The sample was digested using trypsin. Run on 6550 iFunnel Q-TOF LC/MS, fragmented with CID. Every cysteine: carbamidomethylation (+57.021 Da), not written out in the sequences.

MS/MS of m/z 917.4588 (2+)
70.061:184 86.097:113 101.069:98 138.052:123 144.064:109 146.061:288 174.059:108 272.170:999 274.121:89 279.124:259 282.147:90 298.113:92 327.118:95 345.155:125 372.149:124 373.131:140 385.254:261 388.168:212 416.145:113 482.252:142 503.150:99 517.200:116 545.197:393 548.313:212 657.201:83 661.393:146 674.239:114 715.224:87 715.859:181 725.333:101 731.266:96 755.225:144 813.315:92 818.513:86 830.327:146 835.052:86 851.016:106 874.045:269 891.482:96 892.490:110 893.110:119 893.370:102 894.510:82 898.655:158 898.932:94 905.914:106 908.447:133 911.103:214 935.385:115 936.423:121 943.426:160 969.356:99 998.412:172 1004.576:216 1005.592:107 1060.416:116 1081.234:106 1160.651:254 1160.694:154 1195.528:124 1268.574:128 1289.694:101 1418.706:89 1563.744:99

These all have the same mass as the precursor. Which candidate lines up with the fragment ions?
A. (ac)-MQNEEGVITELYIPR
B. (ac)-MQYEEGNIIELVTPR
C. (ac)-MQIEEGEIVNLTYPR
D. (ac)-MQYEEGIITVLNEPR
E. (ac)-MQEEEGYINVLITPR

Answer: A
Matched fragment ions of the b and y series: 14 for A, 2 for B, 2 for C, 3 for D and 2 for E.

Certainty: 0.99
Explained peaks:
ion	m/z
y2	272.170
y3	385.254
y4	548.313
y5	661.393
y7	891.482
y8	1004.576
y10	1160.651
y11	1289.694
b1	174.059
b4	545.197
b5	674.239
b6	731.266
b7	830.327
b8	943.426
b5-NH3	657.201
b7-NH3	813.315
b11-H2O	1268.574
a1	146.061
a2	274.121
a3	388.168
a4	517.200
precursor-H2O 2+	908.447
QNE internal	372.149
NEE internal	373.131
immonium L/I	86.097
immonium Q	101.069